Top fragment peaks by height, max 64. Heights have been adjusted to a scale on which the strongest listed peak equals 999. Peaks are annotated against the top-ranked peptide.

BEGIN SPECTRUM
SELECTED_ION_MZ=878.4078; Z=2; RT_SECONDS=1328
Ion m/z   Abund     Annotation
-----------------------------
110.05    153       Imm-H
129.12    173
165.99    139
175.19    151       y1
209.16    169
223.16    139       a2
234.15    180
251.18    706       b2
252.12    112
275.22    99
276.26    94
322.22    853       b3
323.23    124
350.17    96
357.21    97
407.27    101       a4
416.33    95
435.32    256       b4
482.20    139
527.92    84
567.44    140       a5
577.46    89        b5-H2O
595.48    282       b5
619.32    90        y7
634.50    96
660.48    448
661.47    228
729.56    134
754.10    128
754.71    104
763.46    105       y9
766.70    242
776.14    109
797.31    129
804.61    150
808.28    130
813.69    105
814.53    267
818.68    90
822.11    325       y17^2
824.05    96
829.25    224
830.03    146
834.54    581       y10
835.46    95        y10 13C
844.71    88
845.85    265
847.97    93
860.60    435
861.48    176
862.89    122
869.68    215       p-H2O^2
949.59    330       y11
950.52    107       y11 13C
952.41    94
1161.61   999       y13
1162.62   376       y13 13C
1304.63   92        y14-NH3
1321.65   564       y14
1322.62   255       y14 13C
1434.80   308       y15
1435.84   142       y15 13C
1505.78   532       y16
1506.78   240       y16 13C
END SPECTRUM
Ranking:
* LHALC(+57.02)PDDAGSGGTGATR: 0.99
Theoretical neutral mass: 1754.8006 Da; Cleavages seen: 10 of 17; From protein: Sad1 / UNC family C-terminal protein (TGME49_250010, S8ES94); Protein's organism: Toxoplasma gondii; Precursor neutral mass: 1754.801 Da

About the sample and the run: This one is from Toxoplasma gondii. Digestion protease: trypsin. The mass spectrometer was Orbitrap Eclipse. Fragment masses are of low resolution, good to about 0.5 m/z.